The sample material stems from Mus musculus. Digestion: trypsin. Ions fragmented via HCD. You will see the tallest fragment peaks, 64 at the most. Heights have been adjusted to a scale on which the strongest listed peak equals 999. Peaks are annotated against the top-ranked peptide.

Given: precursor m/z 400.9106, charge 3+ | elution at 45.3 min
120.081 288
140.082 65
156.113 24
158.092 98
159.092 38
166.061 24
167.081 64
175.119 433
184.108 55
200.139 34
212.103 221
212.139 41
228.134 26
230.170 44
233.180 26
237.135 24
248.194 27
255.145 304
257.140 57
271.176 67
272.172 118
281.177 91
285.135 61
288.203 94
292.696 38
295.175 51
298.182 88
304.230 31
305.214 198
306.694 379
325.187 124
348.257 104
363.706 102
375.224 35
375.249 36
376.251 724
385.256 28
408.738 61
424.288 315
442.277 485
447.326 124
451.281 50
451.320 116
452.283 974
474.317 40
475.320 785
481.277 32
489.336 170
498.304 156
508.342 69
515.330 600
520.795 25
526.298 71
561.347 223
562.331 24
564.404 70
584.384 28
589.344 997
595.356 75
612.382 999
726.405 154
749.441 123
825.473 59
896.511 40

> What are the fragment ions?
y1: 175.119
y2: 272.172
y3: 385.256
y4: 442.277
y5: 589.344
y5^2+: 295.175
y6: 726.405
y6^2+: 363.706
y7: 825.473
b1: 376.251
b2: 475.320
b3: 612.382
b3^2+: 306.694
b5^2+: 408.738
y1-NH3: 158.092
y2-NH3: 255.145
a1: 348.257
a2: 447.326
a3: 584.384
int. VH: 237.135
int. HF-CO: 257.140
int. HF: 285.135
imm(F): 120.081
intact tag: 305.214

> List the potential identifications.
- (tmtpro)-AVHFGLPR 0.99